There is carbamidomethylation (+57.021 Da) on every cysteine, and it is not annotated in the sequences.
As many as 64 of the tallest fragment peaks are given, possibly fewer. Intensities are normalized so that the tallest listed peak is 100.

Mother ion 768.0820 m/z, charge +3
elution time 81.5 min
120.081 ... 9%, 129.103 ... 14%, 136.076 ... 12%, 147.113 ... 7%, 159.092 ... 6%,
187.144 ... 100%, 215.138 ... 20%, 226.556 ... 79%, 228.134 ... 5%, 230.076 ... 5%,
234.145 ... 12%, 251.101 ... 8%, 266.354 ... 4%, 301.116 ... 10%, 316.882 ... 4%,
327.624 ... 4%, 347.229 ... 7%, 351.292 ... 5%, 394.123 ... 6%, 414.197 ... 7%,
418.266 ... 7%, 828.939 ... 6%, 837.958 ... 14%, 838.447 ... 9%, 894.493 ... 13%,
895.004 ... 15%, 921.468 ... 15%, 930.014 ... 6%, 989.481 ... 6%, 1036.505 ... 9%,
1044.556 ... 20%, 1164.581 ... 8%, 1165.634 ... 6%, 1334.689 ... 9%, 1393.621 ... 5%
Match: TLDNALLNLGLKDPYNEAISK
ID confidence: very high, 99%
Theoretical neutral mass: 2301.2216 Da
Precursor mass error: +1.1 ppm
Intensity explained: 66%
Cleavages seen: 12 of 20
Ion assignments:
120.081 ... 9% = none, 129.103 ... 14% = y_1-H2O, 136.076 ... 12% = imm. Y, 147.113 ... 7% = y_1, 159.092 ... 6% = none,
187.144 ... 100% = a_2, 215.138 ... 20% = b_2, 226.556 ... 79% = none, 228.134 ... 5% = internal LN, 230.076 ... 5% = internal DN,
234.145 ... 12% = y_2, 251.101 ... 8% = none, 266.354 ... 4% = none, 301.116 ... 10% = internal DNA, 316.882 ... 4% = none,
327.624 ... 4% = none, 347.229 ... 7% = y_3, 351.292 ... 5% = none, 394.123 ... 6% = none, 414.197 ... 7% = internal LDNA,
418.266 ... 7% = y_4, 828.939 ... 6% = y_15-H2O^2+, 837.958 ... 14% = y_15^2+, 838.447 ... 9% = b_8-NH3, 894.493 ... 13% = y_16^2+,
895.004 ... 15% = none, 921.468 ... 15% = y_8, 930.014 ... 6% = y_17^2+, 989.481 ... 6% = none, 1036.505 ... 9% = y_9,
1044.556 ... 20% = y_19^2+, 1164.581 ... 8% = y_10, 1165.634 ... 6% = none, 1334.689 ... 9% = y_12, 1393.621 ... 5% = none

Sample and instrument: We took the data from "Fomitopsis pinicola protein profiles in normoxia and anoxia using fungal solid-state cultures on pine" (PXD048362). The sample derives from Fomitopsis pinicola. Digestion protease: trypsin. Instrument for these spectra: Orbitrap Exploris 480.